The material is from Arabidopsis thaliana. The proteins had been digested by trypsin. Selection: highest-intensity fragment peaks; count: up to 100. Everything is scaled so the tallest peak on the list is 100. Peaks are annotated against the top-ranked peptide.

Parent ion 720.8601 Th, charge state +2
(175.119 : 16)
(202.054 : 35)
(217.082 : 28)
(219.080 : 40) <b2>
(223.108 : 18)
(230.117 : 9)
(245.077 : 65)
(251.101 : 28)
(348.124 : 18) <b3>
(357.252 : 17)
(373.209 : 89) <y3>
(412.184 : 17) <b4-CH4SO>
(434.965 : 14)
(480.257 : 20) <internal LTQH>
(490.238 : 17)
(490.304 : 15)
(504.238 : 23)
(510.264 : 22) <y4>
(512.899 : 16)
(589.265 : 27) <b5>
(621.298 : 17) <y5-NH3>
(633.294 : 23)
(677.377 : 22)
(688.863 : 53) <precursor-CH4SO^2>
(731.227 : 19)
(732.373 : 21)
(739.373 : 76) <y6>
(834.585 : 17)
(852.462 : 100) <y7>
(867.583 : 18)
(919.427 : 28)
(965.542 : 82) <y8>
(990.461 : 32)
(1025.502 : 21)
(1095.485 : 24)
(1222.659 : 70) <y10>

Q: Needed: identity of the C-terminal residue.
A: That is lysine (K).

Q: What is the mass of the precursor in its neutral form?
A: Mass (neutral) 1439.706 Da, computed as (m/z − 1.00728) × 2.

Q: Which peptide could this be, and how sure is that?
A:
* AM[Oxidation]EQLLTQHPEK | very strong

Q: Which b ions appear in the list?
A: b2, b3 and b5.

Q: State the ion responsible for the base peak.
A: The m/z 852.462 peak is y7, meaning the last 7 residues (LTQHPEK), charge 1+.